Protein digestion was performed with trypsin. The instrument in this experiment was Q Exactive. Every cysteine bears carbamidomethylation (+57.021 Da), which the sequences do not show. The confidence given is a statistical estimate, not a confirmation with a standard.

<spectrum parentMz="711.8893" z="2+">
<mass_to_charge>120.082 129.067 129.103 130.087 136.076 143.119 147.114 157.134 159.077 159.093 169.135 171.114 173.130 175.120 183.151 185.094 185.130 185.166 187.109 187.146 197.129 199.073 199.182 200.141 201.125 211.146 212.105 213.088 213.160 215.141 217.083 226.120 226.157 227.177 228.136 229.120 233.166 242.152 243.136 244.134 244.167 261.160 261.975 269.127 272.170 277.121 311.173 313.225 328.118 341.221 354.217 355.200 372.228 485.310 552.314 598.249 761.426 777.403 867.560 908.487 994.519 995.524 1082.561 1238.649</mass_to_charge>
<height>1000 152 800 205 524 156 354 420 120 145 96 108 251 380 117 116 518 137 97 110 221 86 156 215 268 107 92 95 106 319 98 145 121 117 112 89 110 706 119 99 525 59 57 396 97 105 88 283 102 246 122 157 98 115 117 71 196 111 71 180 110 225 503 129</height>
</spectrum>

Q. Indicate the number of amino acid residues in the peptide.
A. 13 residues.

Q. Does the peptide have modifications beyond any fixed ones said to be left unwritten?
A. No modification to report.

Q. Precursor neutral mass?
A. 1421.764 Da, where the mass equals 2 times (m/z − 1.00728).

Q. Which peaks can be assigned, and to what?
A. 120.082 imm(F) | 129.067 internal AG | 129.103 y_1-18 | 130.087 y_1-17 | 147.114 y_1 | 157.134 a_2 | 185.130 b_2 | 187.109 internal VS | 215.141 internal EL-28 | 226.120 internal QP | 226.157 y_2-18 | 228.136 internal AGV | 242.152 b_3 | 243.136 internal EL | 244.167 y_2 | 277.121 internal FE | 313.225 a_4 | 341.221 b_4 | 354.217 y_3-18 | 355.200 y_3-17 | 372.228 y_3 | 485.310 y_4 | 761.426 y_6 | 908.487 y_7 | 995.524 y_8 | 1082.561 y_9 | 1238.649 y_11

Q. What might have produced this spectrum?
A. {"LAGVSSFFELQPK": 0.99}

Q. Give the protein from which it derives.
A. Phenylalanine ammonia-lyase 4 (PAL4, Q9SS45), residues 232 to 244; the same sequence is also encoded elsewhere (other genes: 2).